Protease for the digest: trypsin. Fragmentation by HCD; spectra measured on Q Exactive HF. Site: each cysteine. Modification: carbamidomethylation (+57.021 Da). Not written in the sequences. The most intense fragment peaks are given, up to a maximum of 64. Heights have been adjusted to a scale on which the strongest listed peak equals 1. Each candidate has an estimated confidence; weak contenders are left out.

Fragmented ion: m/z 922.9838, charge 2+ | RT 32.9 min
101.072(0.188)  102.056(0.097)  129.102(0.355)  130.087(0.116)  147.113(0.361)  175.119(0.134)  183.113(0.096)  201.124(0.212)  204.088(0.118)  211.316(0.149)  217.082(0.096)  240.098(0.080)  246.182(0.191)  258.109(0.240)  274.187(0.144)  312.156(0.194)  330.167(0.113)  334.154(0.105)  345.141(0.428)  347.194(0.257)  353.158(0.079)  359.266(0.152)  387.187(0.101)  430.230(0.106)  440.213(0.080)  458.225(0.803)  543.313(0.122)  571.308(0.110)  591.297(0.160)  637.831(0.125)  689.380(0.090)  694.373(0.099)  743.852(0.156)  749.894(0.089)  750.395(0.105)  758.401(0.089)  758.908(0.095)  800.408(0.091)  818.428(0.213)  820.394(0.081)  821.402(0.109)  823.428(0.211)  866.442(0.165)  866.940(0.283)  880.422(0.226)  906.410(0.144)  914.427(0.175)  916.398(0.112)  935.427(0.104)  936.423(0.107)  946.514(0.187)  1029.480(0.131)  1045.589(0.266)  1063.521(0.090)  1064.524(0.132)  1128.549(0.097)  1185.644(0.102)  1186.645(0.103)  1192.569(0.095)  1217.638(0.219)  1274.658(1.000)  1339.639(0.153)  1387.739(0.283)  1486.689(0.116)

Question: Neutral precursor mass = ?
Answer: The value is 1843.953 Da, the product of (m/z − 1.00728) and 2.

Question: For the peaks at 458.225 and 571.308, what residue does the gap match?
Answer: Taking the difference yields 113.083, in agreement with leucine or isoleucine (L/I), residue mass 113.084.

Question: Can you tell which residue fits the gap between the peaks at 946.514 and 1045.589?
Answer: The gap is 99.075, which matches valine (V), residue mass 99.068.

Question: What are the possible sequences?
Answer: ISEQIGGDVKEQSDLVK
Match probability: 99%
Other candidates: -

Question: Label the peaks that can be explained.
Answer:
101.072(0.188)[imm Q]  102.056(0.097)[imm E]  129.102(0.355)[y1-H2O]  130.087(0.116)[y1-NH3]  147.113(0.361)[y1]  175.119(0.134)[?]  183.113(0.096)[b2-H2O]  201.124(0.212)[b2]  204.088(0.118)[?]  211.316(0.149)[?]  217.082(0.096)[int. SE]  240.098(0.080)[int. EQ-H2O]  246.182(0.191)[y2]  258.109(0.240)[int. EQ]  274.187(0.144)[?]  312.156(0.194)[b3-H2O]  330.167(0.113)[b3]  334.154(0.105)[?]  345.141(0.428)[int. SEQ]  347.194(0.257)[?]  353.158(0.079)[?]  359.266(0.152)[y3]  387.187(0.101)[?]  430.230(0.106)[a4]  440.213(0.080)[b4-H2O]  458.225(0.803)[b4]  543.313(0.122)[y5-H2O]  571.308(0.110)[b5]  591.297(0.160)[?]  637.831(0.125)[y12^2+]  689.380(0.090)[y6]  694.373(0.099)[y13^2+]  743.852(0.156)[b14^2+]  749.894(0.089)[y14-NH3^2+]  750.395(0.105)[y14-NH3^2+ iso1]  758.401(0.089)[y14^2+]  758.908(0.095)[y14^2+ iso1]  800.408(0.091)[b15^2+]  818.428(0.213)[y7]  820.394(0.081)[?]  821.402(0.109)[?]  823.428(0.211)[?]  866.442(0.165)[y16^2+]  866.940(0.283)[y16^2+ iso1]  880.422(0.226)[?]  906.410(0.144)[?]  914.427(0.175)[?]  916.398(0.112)[?]  935.427(0.104)[?]  936.423(0.107)[?]  946.514(0.187)[y8]  1029.480(0.131)[?]  1045.589(0.266)[y9]  1063.521(0.090)[?]  1064.524(0.132)[?]  1128.549(0.097)[?]  1185.644(0.102)[?]  1186.645(0.103)[?]  1192.569(0.095)[?]  1217.638(0.219)[y11]  1274.658(1.000)[y12]  1339.639(0.153)[?]  1387.739(0.283)[y13]  1486.689(0.116)[b14]

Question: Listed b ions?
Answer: b2, b3, b4, b5, b14 and b15.